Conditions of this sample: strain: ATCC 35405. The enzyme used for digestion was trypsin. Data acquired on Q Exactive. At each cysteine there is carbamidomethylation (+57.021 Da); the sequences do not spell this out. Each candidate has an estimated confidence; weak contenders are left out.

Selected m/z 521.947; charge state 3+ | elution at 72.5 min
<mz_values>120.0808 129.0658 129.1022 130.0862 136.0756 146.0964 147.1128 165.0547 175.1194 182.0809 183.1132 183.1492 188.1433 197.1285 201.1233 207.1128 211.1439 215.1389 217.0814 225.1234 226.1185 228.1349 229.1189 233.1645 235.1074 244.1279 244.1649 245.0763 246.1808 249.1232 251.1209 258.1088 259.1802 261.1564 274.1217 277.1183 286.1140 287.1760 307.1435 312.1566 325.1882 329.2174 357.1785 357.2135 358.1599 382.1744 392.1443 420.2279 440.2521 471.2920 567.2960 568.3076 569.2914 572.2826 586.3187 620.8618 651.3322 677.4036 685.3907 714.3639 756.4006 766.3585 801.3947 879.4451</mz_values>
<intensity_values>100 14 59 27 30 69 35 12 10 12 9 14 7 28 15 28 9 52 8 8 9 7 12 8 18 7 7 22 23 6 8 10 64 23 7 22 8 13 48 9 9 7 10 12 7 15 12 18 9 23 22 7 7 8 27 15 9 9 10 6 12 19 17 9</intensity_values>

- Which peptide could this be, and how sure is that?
  KTVQEVLDEFEVK (99%)

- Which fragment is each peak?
  immonium F 120.0808; y1-H2O 129.1022; y1-NH3 130.0862; y1 147.1128; y2 246.1808; b3 329.2174; internal-VQE 357.1785; y3-H2O 357.2135; internal-LDE 358.1599; internal-DEF 392.1443; b4-NH3 440.2521; b5-H2O 568.3076; b5-NH3 569.2914; b5 586.3187; y5 651.3322; b6 685.3907; y6 766.3585; y7 879.4451

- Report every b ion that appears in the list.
  b3, b5 and b6.